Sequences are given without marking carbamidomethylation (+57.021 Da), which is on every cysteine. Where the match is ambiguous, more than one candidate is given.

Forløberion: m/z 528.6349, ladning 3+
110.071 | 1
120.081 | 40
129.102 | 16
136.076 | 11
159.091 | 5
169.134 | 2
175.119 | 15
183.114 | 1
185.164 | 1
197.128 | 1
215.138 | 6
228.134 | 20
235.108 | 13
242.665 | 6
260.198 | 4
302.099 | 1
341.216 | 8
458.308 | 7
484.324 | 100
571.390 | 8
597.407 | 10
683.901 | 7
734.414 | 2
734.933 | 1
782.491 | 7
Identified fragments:
y1	175.119
y4	484.324
y4++	242.665
y5	597.407
y7	782.491
b2	228.134
b3	341.216
internal PV-CO	169.134
internal PV	197.128
F immonium	120.081
Assignment: LNLADFQNAIPVIR 0.90
Modifications: none | Theoretical neutral mass: 1582.8831 Da | Matched intensity: 71% | Backbone bonds with an ion: 6 of 13 | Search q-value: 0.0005 | Source protein: DNA helicase-related protein (PP_3691, Q88GN0) | Location: 29-42 | Observed mass: 1582.883 Da | Residues whose order the peaks leave open: L1-N2, A4-Q7, N8-A9, P11-I13

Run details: The sample under study is from Pseudomonas putida KT2440. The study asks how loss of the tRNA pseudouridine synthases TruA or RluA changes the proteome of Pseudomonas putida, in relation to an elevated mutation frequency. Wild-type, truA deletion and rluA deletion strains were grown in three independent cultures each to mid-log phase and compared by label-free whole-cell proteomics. Sample conditions: strain: PaW85 (KT2440 isogenic); material: whole cells; genotype: truA deletion; medium: M9 glucose + casamino acids; time: mid-log phase. Digestion protease: trypsin. Acquisition was done on LTQ Orbitrap XL.